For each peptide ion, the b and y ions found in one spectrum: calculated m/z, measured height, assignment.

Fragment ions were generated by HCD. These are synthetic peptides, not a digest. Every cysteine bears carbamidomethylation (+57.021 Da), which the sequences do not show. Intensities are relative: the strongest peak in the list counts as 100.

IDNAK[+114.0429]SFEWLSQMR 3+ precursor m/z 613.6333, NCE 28
[175.12] 4 "y1"
[229.12] 15 "b2"
[306.16] 7 "y2"
[317.67] 4 "y5^2+"
[343.16] 5 "b3"
[410.71] 5 "y6^2+"
[414.20] 6 "b4"
[434.22] 10 "y3"
[510.24] 3 "b8^2+"
[521.25] 100 "y4"
[603.28] 7 "b9^2+"
[634.33] 53 "y5"
[656.34] 10 "b5"
[659.82] 2 "b10^2+"
[713.35] 14 "y10^2+"
[743.37] 5 "b6"
[748.87] 6 "y11^2+"
[805.89] 13 "y12^2+"
[820.41] 48 "y6"
[863.40] 18 "y13^2+"
[890.44] 3 "b7"
[949.46] 22 "y7"
[1019.48] 20 "b8"
[1096.52] 5 "y8"
[1183.56] 13 "y9"
[1205.56] 10 "b9"

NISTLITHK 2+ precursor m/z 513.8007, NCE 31
[147.11] 3 "y1"
[228.13] 23 "b2"
[284.17] 7 "y2"
[315.17] 3 "b3"
[385.22] 11 "y3"
[400.24] 4 "y7^2+"
[456.78] 5 "y8^2+"
[498.30] 8 "y4"
[611.39] 6 "y5"
[712.44] 14 "y6"
[799.47] 100 "y7"

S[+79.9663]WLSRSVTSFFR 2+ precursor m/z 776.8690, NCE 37
[175.12] 33 "y1"
[322.19] 4 "y2"
[500.27] 5 "y8^2+"
[543.79] 8 "y9^2+"
[556.29] 4 "y4"
[600.33] 12 "y10^2+"
[657.34] 9 "y5"
[693.37] 100 "y11^2+"
[756.40] 8 "y6"
[843.44] 25 "y7"

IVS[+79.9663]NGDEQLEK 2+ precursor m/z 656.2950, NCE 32
[147.11] 67 "y1"
[213.16] 94 "b2"
[276.16] 67 "y2"
[380.16] 14 "b3"
[389.24] 60 "y3"
[517.30] 45 "y4"
[646.34] 71 "y5"
[761.37] 44 "y6"
[818.39] 98 "y7"
[932.43] 64 "y8"
[1099.43] 100 "y9"

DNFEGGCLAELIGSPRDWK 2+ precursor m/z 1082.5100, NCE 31
[147.11] 6 "y1"
[230.08] 38 "b2"
[333.19] 39 "y2"
[377.15] 16 "b3"
[506.19] 7 "b4"
[620.23] 5 "b6"
[701.37] 36 "y5"
[772.90] 2 "y13^2+"
[780.26] 6 "b7"
[788.40] 16 "y6"
[801.41] 5 "y14^2+"
[829.92] 19 "y15^2+"
[845.43] 100 "y7"
[893.35] 5 "b8"
[894.44] 13 "y16^2+"
[958.51] 42 "y8"
[964.38] 7 "b9"
[967.98] 15 "y17^2+"
[1025.00] 19 "y18^2+"
[1071.59] 35 "y9"
[1093.43] 10 "b10"
[1200.64] 31 "y10"
[1206.51] 6 "b11"
[1271.67] 42 "y11"
[1319.59] 3 "b12"
[1384.76] 20 "y12"
[1544.79] 9 "y13"
[1601.81] 10 "y14"
[1658.83] 27 "y15"
[1716.80] 3 "b16"
[1787.87] 9 "y16"
[1831.83] 19 "b17"

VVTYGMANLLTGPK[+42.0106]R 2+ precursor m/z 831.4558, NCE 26
[175.12] 11 "y1"
[199.14] 34 "b2"
[300.19] 25 "b3"
[442.28] 24 "y3"
[463.26] 2 "b4"
[499.30] 88 "y4"
[520.28] 8 "b5"
[600.35] 100 "y5"
[651.32] 7 "b6"
[681.86] 20 "y12^2+"
[713.43] 72 "y6"
[722.35] 9 "b7"
[732.39] 33 "y13^2+"
[781.92] 1 "y14^2+"
[826.51] 31 "y7"
[836.40] 8 "b8"
[940.56] 67 "y8"
[949.48] 21 "b9"
[1011.59] 73 "y9"
[1062.57] 7 "b10"
[1142.64] 34 "y10"
[1163.61] 7 "b11"
[1199.66] 88 "y11"
[1220.63] 1 "b12"
[1362.72] 30 "y12"
[1463.77] 34 "y13"

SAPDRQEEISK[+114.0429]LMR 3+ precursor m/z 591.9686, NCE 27
[159.08] 15 "b2"
[175.12] 3 "y1"
[306.16] 4 "y2"
[331.19] 1 "y4^2+"
[374.71] 6 "y5^2+"
[419.24] 6 "y3"
[431.25] 4 "y6^2+"
[457.20] 3 "b8^2+"
[661.38] 5 "y4"
[702.37] 4 "y10^2+"
[748.41] 19 "y5"
[759.89] 5 "y11^2+"
[784.36] 2 "b7"
[800.39] 3 "b13^2+"
[808.41] 100 "y12^2+"
[843.93] 2 "y13^2+"
[861.50] 6 "y6"
[913.40] 9 "b8"
[990.54] 2 "y7"
[1026.49] 3 "b9"

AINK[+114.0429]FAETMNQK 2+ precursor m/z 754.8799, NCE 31
[147.11] 10 "y1"
[185.13] 14 "b2"
[275.17] 7 "y2"
[299.17] 10 "b3"
[389.21] 18 "y3"
[520.25] 11 "y4"
[541.31] 14 "b4"
[605.80] 17 "y9^2+"
[621.30] 32 "y5"
[662.82] 44 "y10^2+"
[688.38] 10 "b5"
[750.35] 28 "y6"
[759.41] 8 "b6"
[821.38] 72 "y7"
[888.46] 4 "b7"
[968.45] 100 "y8"
[1120.55] 5 "b9"
[1210.59] 19 "y9"
[1324.63] 14 "y10"

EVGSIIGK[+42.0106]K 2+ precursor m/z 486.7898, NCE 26
[147.11] 10 "y1"
[229.12] 16 "b2"
[300.71] 6 "y5^2+"
[317.22] 5 "y2"
[344.22] 2 "y6^2+"
[372.73] 7 "y7^2+"
[373.17] 2 "b4"
[374.24] 75 "y3"
[487.32] 100 "y4"
[600.41] 34 "y5"
[687.44] 13 "y6"
[744.46] 97 "y7"
[843.53] 2 "y8"

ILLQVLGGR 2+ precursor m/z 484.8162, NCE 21
[227.18] 68 "b2"
[232.14] 4 "y2"
[289.16] 27 "y3"
[315.19] 3 "y6^2+"
[340.26] 15 "b3"
[371.73] 43 "y7^2+"
[402.25] 33 "y4"
[428.27] 7 "y8^2+"
[468.32] 10 "b4"
[501.31] 37 "y5"
[567.39] 16 "b5"
[629.37] 51 "y6"
[680.47] 9 "b6"
[737.49] 1 "b7"
[742.46] 100 "y7"
[855.54] 12 "y8"